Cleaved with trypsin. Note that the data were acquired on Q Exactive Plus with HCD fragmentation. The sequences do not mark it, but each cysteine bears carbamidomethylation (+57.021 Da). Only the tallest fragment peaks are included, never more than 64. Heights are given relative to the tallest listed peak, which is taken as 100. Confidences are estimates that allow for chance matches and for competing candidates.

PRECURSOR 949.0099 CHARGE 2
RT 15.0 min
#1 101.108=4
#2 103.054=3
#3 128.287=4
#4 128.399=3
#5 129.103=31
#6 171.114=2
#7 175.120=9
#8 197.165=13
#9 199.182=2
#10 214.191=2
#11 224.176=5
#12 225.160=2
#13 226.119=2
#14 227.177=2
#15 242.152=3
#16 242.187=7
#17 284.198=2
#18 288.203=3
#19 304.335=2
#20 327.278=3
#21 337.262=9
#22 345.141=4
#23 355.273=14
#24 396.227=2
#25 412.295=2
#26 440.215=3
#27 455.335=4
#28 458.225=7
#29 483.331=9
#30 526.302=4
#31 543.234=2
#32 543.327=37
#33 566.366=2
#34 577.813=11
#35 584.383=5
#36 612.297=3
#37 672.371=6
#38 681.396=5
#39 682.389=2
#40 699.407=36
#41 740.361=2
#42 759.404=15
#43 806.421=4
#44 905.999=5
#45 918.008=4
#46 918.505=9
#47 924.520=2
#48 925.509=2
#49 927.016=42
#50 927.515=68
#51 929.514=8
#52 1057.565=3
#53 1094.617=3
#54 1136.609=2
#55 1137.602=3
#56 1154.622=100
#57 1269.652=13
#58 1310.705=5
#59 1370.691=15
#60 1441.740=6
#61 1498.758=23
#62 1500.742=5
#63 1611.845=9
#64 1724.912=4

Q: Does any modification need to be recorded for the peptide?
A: Yes (malonylation on K10).

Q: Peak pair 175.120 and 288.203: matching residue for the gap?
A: Difference 113.083, in line with leucine or isoleucine (L/I) (residue mass 113.084).

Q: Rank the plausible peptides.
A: KLIGATDPQK[Malonyl]SEPGTIR
Chance of being right: 99%

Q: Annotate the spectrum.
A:
y1	175.120
y2	288.203
y5	543.327
y6	672.371
y7	759.404
b2	242.187
b3	355.273
b4	412.295
b5	483.331
b6	584.383
b7	699.407
b9	924.520
y5-NH3	526.302
b2-H2O	224.176
b2-NH3	225.160
b3-H2O	337.262
b6-H2O	566.366
b7-H2O	681.396
a1	101.108
a2	214.191
a3	327.278
a5	455.335
internal IGA	242.152
internal LIG	284.198
internal GATD	345.141
internal PQK[Malonyl]	440.215
b7-H2O M+1	682.389
b9 M+1	925.509